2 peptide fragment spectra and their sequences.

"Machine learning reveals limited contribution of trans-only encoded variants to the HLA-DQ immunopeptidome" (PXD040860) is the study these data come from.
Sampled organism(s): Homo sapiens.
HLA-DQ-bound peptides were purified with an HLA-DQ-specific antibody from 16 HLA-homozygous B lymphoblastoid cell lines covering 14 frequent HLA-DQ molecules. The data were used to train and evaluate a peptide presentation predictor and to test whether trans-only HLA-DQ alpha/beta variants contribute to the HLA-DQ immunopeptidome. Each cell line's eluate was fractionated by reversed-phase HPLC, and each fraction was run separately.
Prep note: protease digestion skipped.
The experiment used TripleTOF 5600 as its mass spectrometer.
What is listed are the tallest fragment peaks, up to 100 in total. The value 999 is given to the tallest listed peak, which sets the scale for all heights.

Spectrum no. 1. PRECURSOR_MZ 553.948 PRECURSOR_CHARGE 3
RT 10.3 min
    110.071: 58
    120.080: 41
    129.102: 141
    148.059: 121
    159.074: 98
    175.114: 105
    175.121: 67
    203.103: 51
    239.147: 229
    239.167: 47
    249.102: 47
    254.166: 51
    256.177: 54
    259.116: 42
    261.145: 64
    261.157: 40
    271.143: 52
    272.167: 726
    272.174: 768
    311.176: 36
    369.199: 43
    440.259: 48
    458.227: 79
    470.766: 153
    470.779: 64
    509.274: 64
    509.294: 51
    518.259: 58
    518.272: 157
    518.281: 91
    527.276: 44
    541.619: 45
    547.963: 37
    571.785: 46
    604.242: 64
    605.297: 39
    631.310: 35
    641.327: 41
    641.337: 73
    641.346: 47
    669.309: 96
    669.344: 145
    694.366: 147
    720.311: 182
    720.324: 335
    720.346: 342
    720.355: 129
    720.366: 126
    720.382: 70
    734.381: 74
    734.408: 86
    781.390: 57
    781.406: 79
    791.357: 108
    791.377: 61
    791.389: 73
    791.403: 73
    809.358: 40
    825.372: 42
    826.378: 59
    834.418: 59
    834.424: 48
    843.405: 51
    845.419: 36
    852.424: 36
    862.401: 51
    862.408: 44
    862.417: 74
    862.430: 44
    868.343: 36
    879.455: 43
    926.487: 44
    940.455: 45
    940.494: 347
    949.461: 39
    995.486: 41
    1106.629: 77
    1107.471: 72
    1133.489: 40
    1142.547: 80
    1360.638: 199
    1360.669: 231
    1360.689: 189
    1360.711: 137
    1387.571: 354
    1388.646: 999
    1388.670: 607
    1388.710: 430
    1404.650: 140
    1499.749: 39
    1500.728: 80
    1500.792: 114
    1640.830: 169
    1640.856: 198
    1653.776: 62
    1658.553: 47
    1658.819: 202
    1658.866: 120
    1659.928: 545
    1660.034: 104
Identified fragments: y1 175.121, y2 272.174, y4 458.227, y9 940.494, y9++ 470.766, y11 1142.547, y11++ 571.785, y13 1404.650, b2 256.177, b4 518.272, b5 605.297, b6 720.324, b7 791.377, b8 862.408, b9 949.461, b13 1388.646, y2-H2O 254.166, y6-NH3 694.366, y7-NH3 781.390, y8-NH3 852.424, y13-NH3 1387.571, b2-NH3 239.147, b2-NH3++ 120.080, b14-H2O++ 734.381, a8 834.418, a13 1360.669, precursor-H2O+++ 547.963
Candidate: VRFDSDAASPRGEPR
Reliability: confident, 99%
Backbone bonds with an ion: 10 of 14
Protein match: HLA class I histocompatibility antigen, C alpha chain (HLA-C, P10321)
Order not shown by the fragments: V1-R2, F3-D4, P10-R11, G12-E13

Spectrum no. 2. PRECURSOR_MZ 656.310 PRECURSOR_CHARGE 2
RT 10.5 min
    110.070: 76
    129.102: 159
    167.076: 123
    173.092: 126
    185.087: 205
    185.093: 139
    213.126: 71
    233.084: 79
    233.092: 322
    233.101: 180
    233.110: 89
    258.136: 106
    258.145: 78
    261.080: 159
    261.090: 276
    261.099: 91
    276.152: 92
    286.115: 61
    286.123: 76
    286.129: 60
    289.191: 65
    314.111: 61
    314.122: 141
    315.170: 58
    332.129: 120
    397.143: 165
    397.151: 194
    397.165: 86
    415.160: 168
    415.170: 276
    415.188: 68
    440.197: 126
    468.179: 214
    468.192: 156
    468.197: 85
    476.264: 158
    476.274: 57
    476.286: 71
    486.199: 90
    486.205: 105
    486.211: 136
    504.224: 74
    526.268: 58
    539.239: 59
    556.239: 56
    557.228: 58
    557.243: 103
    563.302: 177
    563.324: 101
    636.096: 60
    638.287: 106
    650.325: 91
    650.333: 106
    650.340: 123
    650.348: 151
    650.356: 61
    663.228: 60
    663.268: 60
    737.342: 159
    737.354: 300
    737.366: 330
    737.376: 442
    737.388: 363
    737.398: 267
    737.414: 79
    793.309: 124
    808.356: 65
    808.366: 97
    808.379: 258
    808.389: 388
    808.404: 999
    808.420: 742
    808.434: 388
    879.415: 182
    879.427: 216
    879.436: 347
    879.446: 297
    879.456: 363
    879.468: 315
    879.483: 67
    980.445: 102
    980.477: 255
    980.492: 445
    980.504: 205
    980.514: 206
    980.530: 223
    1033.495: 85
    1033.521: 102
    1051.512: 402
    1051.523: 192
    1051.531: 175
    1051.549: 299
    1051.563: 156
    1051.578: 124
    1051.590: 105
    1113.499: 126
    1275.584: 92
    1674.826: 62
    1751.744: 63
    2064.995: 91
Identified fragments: y2 276.152, y4 476.274, y5 563.302, y6 650.333, y7 737.366, y8 808.404, y9 879.446, y10 980.492, y11 1051.523, y11++ 526.268, b2 261.090, b3 332.129, y1-H2O 129.102, y2-H2O 258.145, y11-H2O 1033.521, b3-H2O 314.122, b4-H2O 415.160, b5-H2O 486.199, b6-H2O 557.243, a2 233.092, internal ATAA 315.170
Candidate: EMATAASSSSLEK
Reliability: confident, 99%
Backbone bonds with an ion: 9 of 12
Order not shown by the fragments: E1-M2, S10-L11, E12-K13